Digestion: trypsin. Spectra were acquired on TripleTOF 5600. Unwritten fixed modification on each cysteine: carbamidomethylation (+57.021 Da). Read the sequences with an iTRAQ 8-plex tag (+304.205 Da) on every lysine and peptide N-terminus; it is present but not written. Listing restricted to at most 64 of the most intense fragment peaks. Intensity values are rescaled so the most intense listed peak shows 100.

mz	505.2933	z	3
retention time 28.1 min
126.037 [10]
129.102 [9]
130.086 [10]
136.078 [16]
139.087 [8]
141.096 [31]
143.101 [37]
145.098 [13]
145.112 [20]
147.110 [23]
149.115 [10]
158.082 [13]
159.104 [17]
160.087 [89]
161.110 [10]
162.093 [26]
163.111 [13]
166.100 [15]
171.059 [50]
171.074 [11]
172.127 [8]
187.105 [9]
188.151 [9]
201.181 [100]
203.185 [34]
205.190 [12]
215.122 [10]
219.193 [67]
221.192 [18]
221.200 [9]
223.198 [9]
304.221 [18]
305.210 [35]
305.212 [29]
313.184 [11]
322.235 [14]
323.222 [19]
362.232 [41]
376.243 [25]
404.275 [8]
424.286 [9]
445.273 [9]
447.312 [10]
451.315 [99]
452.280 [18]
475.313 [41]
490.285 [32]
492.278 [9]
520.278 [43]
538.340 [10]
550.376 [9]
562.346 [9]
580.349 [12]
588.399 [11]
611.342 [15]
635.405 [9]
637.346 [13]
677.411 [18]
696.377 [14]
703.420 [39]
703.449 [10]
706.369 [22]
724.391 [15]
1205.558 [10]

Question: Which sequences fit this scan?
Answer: GLLDVTCK
Estimated probability: 99%

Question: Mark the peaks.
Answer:
451.315	y1
611.342	y2
362.232	b1
475.313	b2
588.399	b3
703.420	b4
447.312	a2
305.210	cleaved tag